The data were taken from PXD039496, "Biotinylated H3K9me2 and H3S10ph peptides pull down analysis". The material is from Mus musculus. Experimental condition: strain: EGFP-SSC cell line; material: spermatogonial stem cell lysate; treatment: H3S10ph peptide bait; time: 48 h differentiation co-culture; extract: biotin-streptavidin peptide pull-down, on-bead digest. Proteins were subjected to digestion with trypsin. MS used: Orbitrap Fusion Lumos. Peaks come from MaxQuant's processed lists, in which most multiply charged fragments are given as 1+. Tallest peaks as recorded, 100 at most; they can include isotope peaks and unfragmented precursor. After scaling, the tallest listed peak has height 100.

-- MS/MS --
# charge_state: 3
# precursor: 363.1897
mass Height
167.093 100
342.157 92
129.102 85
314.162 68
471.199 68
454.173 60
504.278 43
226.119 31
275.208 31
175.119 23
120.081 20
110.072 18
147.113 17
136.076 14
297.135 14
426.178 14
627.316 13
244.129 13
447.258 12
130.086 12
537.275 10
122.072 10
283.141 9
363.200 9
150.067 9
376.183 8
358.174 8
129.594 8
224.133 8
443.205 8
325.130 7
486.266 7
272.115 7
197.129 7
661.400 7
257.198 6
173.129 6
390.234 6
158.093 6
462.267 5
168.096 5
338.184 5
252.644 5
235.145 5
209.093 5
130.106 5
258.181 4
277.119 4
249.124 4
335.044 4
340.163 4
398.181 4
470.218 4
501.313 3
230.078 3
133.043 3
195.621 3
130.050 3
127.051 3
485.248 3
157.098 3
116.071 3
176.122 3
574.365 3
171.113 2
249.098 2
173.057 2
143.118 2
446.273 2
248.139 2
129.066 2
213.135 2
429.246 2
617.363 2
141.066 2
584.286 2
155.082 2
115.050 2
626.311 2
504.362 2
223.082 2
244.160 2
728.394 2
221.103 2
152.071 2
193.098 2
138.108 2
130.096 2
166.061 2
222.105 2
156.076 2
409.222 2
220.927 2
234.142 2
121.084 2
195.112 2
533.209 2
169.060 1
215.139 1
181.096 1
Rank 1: (+57.02)-HFELGGDKK
Chance of being right: 0.55
Lower-ranked matches: H(+57.02)FELGGDKK, probability 0.35
These differ only in where the modification sits.
Neutral mass: 1086.547 Da
Assignments (first sequence):
- y1, 147.113
- y2, 275.208
- y2^2, 138.108
- y3, 390.234
- y3^2, 195.621
- y4, 447.258
- y4^2, 224.133
- y5, 504.278
- y5^2, 252.644
- y6, 617.363
- b2, 342.157
- b3, 471.199
- b4, 584.286
- y1-H2O, 129.102
- y1-NH3, 130.086
- y2-H2O, 257.198
- y2-NH3, 258.181
- y2-NH3^2, 129.594
- y4-H2O, 429.246
- y5-H2O, 486.266
- y5-NH3^2, 244.129
- y7-H2O, 728.394
- a1, 167.093
- a2, 314.162
- a3, 443.205
- internal GG, 115.050
- internal LG-CO, 143.118
- internal LG, 171.113
- internal GD, 173.057
- internal GGD, 230.078
- internal FE-CO, 249.124
- internal FE, 277.119
- internal GGDK, 358.174
- immonium H, 110.072
- immonium F, 120.081
- immonium F M+1, 121.084
- y2-NH3^2 M+1, 130.096
- a1 M+1, 168.096